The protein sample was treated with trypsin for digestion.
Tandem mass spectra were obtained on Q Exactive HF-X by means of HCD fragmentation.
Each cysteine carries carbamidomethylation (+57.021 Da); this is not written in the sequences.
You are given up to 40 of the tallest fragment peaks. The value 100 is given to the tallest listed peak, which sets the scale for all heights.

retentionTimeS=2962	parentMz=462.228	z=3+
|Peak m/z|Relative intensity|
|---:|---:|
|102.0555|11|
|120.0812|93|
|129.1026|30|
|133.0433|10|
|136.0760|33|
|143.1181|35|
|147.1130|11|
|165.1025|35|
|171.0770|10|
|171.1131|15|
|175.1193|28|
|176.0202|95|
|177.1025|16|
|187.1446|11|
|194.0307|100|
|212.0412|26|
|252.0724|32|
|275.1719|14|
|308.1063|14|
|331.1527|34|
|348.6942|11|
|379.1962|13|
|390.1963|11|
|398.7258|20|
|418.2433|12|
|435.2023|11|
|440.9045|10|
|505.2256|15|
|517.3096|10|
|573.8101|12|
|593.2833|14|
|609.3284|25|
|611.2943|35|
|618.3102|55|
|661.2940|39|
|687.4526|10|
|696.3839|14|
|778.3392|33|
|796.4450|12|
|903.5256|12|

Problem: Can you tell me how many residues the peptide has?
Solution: It has 11 residues.

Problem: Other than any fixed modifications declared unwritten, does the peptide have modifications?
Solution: No modifications to list.

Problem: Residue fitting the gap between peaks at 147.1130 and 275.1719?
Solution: Subtraction gives 128.0589, which matches the residue mass of glutamine (Q) (128.0586).

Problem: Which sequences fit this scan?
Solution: FRGYSIPECQK - high

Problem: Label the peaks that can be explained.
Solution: y1 = 147.1130 | y2 = 275.1719 | y3 = 435.2023 | y5 = 661.2940 | y5 2+ = 331.1527 | b5 = 611.2943 | y1-H2O = 129.1026 | b5-H2O = 593.2833 | Imm-E = 102.0555 | Imm-F = 120.0812 | Imm-C(cam) = 133.0433 | Imm-Y = 136.0760

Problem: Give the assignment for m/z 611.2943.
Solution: The identity of the m/z 611.2943 peak is b5: the first 5 residues (FRGYS), charge 1+.